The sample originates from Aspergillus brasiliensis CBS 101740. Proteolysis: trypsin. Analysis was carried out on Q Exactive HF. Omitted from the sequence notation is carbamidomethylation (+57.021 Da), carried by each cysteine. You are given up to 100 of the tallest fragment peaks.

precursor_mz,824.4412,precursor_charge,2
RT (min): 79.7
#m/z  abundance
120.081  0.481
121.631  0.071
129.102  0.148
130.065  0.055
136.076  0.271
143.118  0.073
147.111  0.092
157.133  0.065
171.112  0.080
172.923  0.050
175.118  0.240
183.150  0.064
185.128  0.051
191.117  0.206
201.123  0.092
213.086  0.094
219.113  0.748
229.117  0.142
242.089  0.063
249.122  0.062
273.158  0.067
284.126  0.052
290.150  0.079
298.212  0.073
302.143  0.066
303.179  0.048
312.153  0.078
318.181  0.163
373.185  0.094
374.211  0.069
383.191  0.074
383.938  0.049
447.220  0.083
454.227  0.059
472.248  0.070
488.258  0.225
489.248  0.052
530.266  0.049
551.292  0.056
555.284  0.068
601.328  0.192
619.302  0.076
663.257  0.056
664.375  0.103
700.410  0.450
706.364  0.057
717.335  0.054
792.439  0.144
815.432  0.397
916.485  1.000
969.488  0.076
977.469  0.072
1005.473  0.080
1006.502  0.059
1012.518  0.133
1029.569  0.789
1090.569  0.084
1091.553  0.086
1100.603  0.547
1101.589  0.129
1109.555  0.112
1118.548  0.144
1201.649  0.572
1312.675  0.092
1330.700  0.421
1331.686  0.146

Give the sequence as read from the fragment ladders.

Neutral precursor mass: 1646.868 Da, from m/z 824.4412 at charge 2+.

Take water plus a proton (19.018) as the start and read the y series from the C-terminus:
y1 175.118: +156.100 = R
y2 303.179: +128.061 = Q
y3 374.211: +71.032 = A
y4 488.258: +114.047 = N
y6 700.410: +212.152 = possibly L/I + V (order not shown)
y7 815.432: +115.022 = D
y8 916.485: +101.053 = T
y9 1029.569: +113.084 = L/I
y10 1100.603: +71.034 = A
y11 1201.649: +101.046 = T
y12 1330.700: +129.051 = E
From: last y ion; to: whole peptide (MH+); difference: 317.18 = residues not identified by this step

b-ion ladder, read starting at the N-terminus, from a single proton (1.007):
b2 219.113: +218.106 = possibly A + F (order not shown)
b3 318.181: +99.068 = V
b4 447.220: +129.039 = E
b6 619.302: +172.082 = possibly A + T (order not shown)

These steps get as far as <218.106>VETALTD<212.152>NAQR, leaving the gaps open. L stands for leucine or isoleucine, which have the same mass.

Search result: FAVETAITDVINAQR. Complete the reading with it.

Gap 218.106 -> FA (218.106)
Gap 212.152 -> VI (212.152)
Peptide mass: 1646.863 Da (calculated).

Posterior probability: 99%
Interpreted peaks: 120.081 is immonium F, 143.118 is AV-CO internal, 157.133 is AI-CO internal, 171.112 is AV internal, 175.118 is y1, 185.128 is AI internal, 191.117 is a2, 201.123 is VE-CO internal, 219.113 is b2, 229.117 is VE internal, 303.179 is y2, 318.181 is b3, 374.211 is y3, 447.220 is b4, 488.258 is y4, 530.266 is b5-H2O, 601.328 is y11^2, 619.302 is b6, 700.410 is y6, 815.432 is y7, 916.485 is y8, 1029.569 is y9, 1100.603 is y10, 1201.649 is y11, 1312.675 is y12-H2O, 1330.700 is y12